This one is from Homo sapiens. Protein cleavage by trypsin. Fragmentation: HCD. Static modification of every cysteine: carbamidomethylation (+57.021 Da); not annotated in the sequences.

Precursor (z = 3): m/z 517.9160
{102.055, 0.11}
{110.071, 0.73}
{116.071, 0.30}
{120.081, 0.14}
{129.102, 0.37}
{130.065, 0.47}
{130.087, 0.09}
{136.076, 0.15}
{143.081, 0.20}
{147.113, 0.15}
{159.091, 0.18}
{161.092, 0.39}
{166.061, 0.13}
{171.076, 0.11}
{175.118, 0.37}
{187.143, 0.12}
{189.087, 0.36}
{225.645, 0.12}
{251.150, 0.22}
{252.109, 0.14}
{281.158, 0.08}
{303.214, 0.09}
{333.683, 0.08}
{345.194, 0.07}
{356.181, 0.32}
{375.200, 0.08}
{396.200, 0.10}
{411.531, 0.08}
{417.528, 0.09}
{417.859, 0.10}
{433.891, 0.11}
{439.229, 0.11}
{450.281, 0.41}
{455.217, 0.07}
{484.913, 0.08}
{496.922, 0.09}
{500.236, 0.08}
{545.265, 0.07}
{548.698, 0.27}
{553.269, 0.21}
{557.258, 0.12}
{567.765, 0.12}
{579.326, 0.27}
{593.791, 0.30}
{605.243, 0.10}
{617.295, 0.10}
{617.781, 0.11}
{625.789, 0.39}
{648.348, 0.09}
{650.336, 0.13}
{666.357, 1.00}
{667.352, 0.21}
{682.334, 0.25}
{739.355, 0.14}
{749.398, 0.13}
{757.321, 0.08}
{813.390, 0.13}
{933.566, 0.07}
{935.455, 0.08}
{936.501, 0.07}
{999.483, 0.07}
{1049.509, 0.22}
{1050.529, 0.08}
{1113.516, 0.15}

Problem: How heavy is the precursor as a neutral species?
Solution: Multiplying (m/z − 1.00728) by 3 gives a neutral mass of 1550.726 Da.

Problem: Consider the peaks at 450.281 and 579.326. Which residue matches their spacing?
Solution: The gap amounts to 129.045; the matching residue is glutamate (E) at residue mass 129.043.

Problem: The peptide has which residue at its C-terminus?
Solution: Arginine [R].

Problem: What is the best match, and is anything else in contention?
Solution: STLHNWM[+15.9949]SEFKR [very high]

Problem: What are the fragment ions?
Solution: 102.055 (imm. E), 110.071 (imm. H), 120.081 (imm. F), 159.091 (imm. W), 161.092 (a2), 171.076 (b2-H2O), 175.118 (y1), 189.087 (b2), 225.645 (y3++), 251.150 (internal LH), 252.109 (internal HN), 281.158 (y4-H2O++), 303.214 (y2), 333.683 (y5++), 417.528 (y9+++), 417.859 (y9+++ 13C), 439.229 (b4), 450.281 (y3), 500.236 (y7++), 553.269 (b5), 557.258 (y8++), 579.326 (y4), 593.791 (y9-CH4SO++), 625.789 (y9++), 648.348 (y5-H2O), 650.336 (y10-CH4SO++), 666.357 (y5), 682.334 (y10++), 739.355 (b6), 749.398 (y6-CH4SO), 813.390 (y6), 999.483 (y7), 1049.509 (y8-CH4SO), 1113.516 (y8)